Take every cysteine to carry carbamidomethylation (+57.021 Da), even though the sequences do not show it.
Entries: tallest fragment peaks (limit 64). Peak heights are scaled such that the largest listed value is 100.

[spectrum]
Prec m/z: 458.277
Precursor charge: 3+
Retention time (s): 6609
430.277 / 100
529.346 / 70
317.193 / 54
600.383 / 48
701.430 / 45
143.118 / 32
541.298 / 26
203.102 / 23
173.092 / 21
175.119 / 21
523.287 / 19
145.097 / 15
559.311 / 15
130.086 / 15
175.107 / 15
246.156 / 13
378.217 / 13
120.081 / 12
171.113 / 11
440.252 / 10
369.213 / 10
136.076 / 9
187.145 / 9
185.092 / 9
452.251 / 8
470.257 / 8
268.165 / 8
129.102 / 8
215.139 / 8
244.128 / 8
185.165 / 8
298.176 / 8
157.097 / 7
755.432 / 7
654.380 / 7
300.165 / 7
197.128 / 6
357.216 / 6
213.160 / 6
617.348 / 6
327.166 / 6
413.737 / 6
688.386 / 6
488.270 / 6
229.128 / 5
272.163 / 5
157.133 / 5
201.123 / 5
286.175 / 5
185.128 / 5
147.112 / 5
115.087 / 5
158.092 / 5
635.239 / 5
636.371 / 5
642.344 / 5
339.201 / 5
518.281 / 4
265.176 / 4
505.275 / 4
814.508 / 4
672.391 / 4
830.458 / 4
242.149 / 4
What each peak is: y1 +R = 175.119; y2 +A = 246.156; y3 +A = 317.193; y4 +L = 430.277; y5 +V = 529.346; y5 2+ = 265.176; y6 +A = 600.383; y7 +T = 701.430; y8 +I = 814.508; b2 +TT = 203.102; b5 +LTA = 488.270; b6 +A = 559.311; b7 +I = 672.391; y1-NH3 = 158.092; y2-NH3 = 229.128; y3-NH3 = 300.165; b2-H2O = 185.092; b3-H2O = 298.176; b5-H2O = 470.257; b6-H2O = 541.298; b7-H2O = 654.380; b8-H2O = 755.432; a2 = 175.107; TA-CO internal = 145.097; AI-CO internal = 157.133; TA internal = 173.092; AI internal = 185.128; VL-CO internal = 185.165; TL-CO internal = 187.145; TL-H2O internal = 197.128; VL internal = 213.160; TL internal = 215.139; TAA internal = 244.128; LTA-H2O internal = 268.165; LTA internal = 286.175; LTAA internal = 357.216
Top candidate: TTLTAAITAVLAAR
How sure: near certain
Mods: none; Formula: C60H109N17O19; Calculated monoisotopic mass: 1371.8086 Da; Explained intensity: 72%; Backbone bonds with an ion: 10 of 13; Stretches of unproven order: L3-A5
Another precursor seems to contribute: GIEAAVAAAVEELK, charge 3, m/z 457.59; its peaks: y1 = 147.112; b2 = 171.113; y4 = 518.281; y5 = 617.348; y6 = 688.386; y8 = 830.458

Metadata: Proteins were digested with trypsin.